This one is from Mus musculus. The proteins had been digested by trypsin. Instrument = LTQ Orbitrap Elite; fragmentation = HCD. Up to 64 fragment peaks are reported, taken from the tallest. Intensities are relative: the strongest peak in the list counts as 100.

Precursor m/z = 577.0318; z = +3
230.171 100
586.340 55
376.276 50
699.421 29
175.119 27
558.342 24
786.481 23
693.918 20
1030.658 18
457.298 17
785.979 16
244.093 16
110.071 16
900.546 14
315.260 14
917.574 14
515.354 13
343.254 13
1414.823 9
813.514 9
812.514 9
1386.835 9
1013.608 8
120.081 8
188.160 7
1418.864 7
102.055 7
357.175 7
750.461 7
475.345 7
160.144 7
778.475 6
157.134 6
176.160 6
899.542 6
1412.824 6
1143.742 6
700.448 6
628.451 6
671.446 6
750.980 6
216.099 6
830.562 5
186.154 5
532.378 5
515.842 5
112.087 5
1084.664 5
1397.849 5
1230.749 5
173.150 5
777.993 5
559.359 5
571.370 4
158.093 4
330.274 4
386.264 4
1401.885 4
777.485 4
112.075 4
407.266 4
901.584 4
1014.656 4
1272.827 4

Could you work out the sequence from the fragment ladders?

The neutral mass of the precursor (m/z 577.0318, 3+) is 1728.074 Da.

The y series goes from the C-terminus, and its starting value is water plus a proton (19.018):
y1 175.119: +156.101 = R
y2 532.378: +357.259 = K(+229.16)
y? 917.574: +385.196 = a gap (residues unknown)
y? 1030.658: +113.084 = L/I
y? 1143.742: +113.084 = L/I
y? 1386.835: +243.093 = tentatively D + Q, or E + N, or G + W, order unknown
Delta mass, final y ion to intact peptide (MH+): 342.25 = L/I with the terminal +229.16

The b series goes from the N-terminus, and its starting value is a proton (1.007):
b1 343.254: +342.247 = L/I with the terminal +229.16
b2 457.298: +114.044 = N
b3 586.340: +129.042 = E
b4 699.421: +113.081 = L/I
b5 812.514: +113.093 = L/I
b6 899.542: +87.028 = S

The complement of y 532.378 lies 298.17 from b 899.542: a gap (residues unknown)

Result: (+229.16)-LNELLS[gap 298.17]K(+229.16)R, incomplete where a mass is shown. Read L as L or I.

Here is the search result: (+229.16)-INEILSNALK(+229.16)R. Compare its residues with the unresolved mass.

298.17: NAL, 298.164 by calculation
Total: 1728.066 Da calculated, 1728.074 Da from the precursor.

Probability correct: 0.99
Annotation:
mz,ion
102.055,imm(E)
112.087,imm(R-NH3)
158.093,y1-NH3
175.119,y1
216.099,int(NE-CO)
230.171,intact tag
244.093,int(NE)
315.260,a1
343.254,b1
357.175,int(NEI)
407.266,y5-NH3++
457.298,b2
515.354,y2-NH3
532.378,y2
558.342,a3
586.340,b3
693.918,y10++
699.421,b4
777.993,b10++
812.514,b5
813.514,y5-NH3
899.542,b6
900.546,y6-NH3
917.574,y6
1030.658,y7
1143.742,y8
1386.835,y10